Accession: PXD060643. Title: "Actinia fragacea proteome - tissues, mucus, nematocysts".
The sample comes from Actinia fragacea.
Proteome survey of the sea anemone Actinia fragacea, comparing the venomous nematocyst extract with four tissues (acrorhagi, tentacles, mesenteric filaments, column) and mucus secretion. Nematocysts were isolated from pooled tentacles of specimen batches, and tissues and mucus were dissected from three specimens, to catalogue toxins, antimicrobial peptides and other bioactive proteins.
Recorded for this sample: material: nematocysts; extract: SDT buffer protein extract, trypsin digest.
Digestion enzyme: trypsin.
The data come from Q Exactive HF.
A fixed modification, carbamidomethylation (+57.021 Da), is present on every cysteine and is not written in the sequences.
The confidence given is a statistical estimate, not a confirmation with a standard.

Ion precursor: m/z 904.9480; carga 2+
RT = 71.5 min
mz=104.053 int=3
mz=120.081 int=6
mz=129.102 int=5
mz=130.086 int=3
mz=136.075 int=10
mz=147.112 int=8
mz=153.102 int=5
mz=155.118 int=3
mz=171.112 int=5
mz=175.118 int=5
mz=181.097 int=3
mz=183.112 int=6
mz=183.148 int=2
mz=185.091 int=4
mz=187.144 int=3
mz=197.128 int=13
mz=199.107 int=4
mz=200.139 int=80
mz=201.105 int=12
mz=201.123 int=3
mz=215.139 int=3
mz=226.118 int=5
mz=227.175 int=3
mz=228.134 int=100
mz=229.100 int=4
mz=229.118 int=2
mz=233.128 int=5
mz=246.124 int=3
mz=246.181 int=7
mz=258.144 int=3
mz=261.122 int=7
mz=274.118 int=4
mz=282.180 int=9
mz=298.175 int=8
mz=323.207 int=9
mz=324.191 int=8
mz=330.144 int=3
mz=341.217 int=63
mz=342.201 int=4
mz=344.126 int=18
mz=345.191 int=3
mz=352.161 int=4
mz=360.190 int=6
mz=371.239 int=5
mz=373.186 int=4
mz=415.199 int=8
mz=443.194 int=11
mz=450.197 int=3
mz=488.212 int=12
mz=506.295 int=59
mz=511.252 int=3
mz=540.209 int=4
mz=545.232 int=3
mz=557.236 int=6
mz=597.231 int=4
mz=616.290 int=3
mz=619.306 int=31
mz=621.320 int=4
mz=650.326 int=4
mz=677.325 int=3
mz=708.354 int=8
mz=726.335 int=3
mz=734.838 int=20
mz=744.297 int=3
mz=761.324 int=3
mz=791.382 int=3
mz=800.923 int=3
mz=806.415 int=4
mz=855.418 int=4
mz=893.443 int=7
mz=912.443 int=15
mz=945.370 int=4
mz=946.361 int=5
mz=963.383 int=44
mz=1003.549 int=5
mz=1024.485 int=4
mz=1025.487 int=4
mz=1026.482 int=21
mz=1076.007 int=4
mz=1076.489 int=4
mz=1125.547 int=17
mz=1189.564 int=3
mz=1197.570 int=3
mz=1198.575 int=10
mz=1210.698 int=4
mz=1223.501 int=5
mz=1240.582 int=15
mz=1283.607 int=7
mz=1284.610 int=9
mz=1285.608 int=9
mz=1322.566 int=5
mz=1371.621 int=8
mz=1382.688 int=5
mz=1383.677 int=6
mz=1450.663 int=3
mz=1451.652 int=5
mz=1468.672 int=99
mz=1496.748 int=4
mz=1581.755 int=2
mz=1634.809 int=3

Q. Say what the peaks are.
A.
m/z 104.053: immonium M
m/z 120.081: immonium F
m/z 129.102: y1-H2O
m/z 130.086: y1-NH3
m/z 136.075: immonium Y
m/z 147.112: y1
m/z 200.139: a2
m/z 201.105: int(PM-CO)
m/z 227.175: int(LI)
m/z 228.134: b2
m/z 229.100: int(PM)
m/z 233.128: int(PY-CO)
m/z 246.181: y2
m/z 261.122: int(PY)
m/z 323.207: b3-H2O
m/z 324.191: b3-NH3
m/z 341.217: b3
m/z 344.126: int(PMD)
m/z 360.190: int(PYV)
m/z 443.194: int(PMDV)
m/z 506.295: y4
m/z 557.236: int(PMDVN)
m/z 621.320: y5
m/z 708.354: y6
m/z 734.838: y13^2
m/z 791.382: y14^2
m/z 855.418: y7
m/z 912.443: y8
m/z 1026.482: y9
m/z 1125.547: y10
m/z 1240.582: y11
m/z 1371.621: y12
m/z 1450.663: y13-H2O
m/z 1451.652: y13-NH3
m/z 1468.672: y13
m/z 1581.755: y14

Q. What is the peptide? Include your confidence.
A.
* NLIPMDVNGFSDPYVK, very strong

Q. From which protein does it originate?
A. Protein kinase C (LOC116297255, A0A6P8I1B0, Actinia tenebrosa), residues 180 to 195.

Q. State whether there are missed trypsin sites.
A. Zero missed sites.